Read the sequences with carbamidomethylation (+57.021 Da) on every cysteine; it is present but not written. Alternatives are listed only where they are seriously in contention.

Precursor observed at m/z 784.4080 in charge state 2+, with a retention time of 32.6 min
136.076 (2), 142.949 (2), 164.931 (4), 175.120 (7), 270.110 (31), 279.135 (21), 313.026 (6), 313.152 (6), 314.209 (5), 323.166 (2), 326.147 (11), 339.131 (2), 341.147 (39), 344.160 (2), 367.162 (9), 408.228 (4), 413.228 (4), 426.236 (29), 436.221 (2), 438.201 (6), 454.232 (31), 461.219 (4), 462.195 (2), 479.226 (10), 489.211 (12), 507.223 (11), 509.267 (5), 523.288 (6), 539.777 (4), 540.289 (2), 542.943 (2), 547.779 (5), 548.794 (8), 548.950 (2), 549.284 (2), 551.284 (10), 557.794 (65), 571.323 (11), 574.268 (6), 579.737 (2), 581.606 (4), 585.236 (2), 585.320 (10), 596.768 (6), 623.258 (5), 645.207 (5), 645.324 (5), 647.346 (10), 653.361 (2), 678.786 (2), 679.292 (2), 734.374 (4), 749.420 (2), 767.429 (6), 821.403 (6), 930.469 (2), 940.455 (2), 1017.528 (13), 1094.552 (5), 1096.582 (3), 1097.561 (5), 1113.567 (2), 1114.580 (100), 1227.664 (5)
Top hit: PGDALPPVSSPHTHR (secure, 99%)
Modified residues: none
Calculated mass: 1566.7903 Da
Precursor mass error: +7.1 ppm
Matched intensity: 64%
Backbone bonds with an ion: 9 of 14
Source protein: Epidermal growth factor receptor kinase substrate 8-like protein 2 (EPS8L2, Q9H6S3)
Position in protein: 471-485
Organism: Homo sapiens
Precursor neutral mass: 1566.801 Da
Order not shown by the fragments: P1-D3, P7-V8, P11-H12, T13-H14
Peak annotations: 175.120 = y1; 270.110 = b3; 313.152 = a4; 341.147 = b4; 413.228 = y3; 426.236 = a5; 436.221 = b5-H2O; 454.232 = b5; 509.267 = y9 2+; 523.288 = a6; 548.794 = y10-H2O 2+; 549.284 = y10-NH3 2+; 551.284 = b6; 557.794 = y10 2+; 647.346 = y5; 734.374 = y6; 821.403 = y7; 1017.528 = y9; 1097.561 = y10-NH3; 1114.580 = y10; 1227.664 = y11

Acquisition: In terms of species, the sample is from Homo sapiens. The technique used to fragment the peptides was HCD.